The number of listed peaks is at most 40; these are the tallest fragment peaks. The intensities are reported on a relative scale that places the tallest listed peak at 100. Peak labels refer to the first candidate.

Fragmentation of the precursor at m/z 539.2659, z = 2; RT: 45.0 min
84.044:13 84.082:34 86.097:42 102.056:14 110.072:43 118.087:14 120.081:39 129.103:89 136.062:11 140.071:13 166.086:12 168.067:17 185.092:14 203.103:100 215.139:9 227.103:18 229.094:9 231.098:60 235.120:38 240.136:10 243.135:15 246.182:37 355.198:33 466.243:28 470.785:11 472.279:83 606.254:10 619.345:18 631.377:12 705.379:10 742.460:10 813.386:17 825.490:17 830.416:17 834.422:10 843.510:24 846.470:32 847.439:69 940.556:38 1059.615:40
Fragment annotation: y1 +V (118.087), y2 +K (246.182), y4 +PE (472.279), y5 +F (619.345), y7 +NN (847.439), b2 +TE (231.098), b5 +NNF (606.254), y7-17 (830.416), a2 (203.103), internal PEK (355.198), Imm-E-18 (84.044), Imm-K-17 (84.082), Imm-E (102.056), Imm-F (120.081)
Possible identities:
  TENNFPEKV	secure
PTMs: none | Monoisotopic mass: 1076.5138 Da | Mass error: +3.2 ppm | From protein: OTU domain-containing protein 4 (OTUD4, Q01804) | Location: 131-139 | Species: Homo sapiens | Order not shown by the fragments: T1-E2, P6-E7

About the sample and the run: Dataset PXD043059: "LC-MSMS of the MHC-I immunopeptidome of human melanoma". Origin (species): Homo sapiens. The sample: extract: MHC class I immunoprecipitated peptides. The analysis was done without digesting the sample with a protease. Analysis was carried out on orbitrap.